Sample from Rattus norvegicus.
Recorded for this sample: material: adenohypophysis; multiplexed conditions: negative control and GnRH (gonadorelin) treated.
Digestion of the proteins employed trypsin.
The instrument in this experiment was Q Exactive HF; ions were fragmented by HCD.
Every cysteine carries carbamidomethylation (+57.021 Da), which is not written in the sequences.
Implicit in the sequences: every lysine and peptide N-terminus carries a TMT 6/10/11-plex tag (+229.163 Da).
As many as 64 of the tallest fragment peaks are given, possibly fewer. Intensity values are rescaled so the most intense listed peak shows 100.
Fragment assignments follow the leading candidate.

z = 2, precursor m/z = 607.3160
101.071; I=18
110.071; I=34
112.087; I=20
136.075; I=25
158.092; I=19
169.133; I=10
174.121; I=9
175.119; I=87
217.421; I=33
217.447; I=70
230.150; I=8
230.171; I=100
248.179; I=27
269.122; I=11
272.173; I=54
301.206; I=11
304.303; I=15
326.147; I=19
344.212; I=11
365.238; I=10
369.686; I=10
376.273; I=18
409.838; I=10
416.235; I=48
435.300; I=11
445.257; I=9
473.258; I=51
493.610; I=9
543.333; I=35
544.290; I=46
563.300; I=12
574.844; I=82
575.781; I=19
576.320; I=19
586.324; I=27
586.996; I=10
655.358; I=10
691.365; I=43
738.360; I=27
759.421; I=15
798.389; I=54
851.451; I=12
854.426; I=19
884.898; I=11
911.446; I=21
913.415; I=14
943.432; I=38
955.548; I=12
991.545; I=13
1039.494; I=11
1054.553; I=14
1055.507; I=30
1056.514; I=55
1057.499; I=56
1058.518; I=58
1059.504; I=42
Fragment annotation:
230.17	whole tag
175.12	y1
798.39	y6
416.24	b2
691.37	b4
136.08	immonium Y
911.45	b6
112.09	immonium R-NH3
854.43	b5
158.09	y1-NH3
101.07	immonium Q
913.42	y7
563.30	b3
1039.49	b7
301.21	b1
Best candidate: ADFQYGQR
Confidence: 99%
PTMs: only the fixed ones; Chemical formula: C51[13C]4H81N14[15N]O16; Error: +6.9 ppm; Matched intensity: 32%; Protein match: Alpha/beta hydrolase domain-containing protein 17A (Abhd17a, Q5XIJ5); Location: 74-81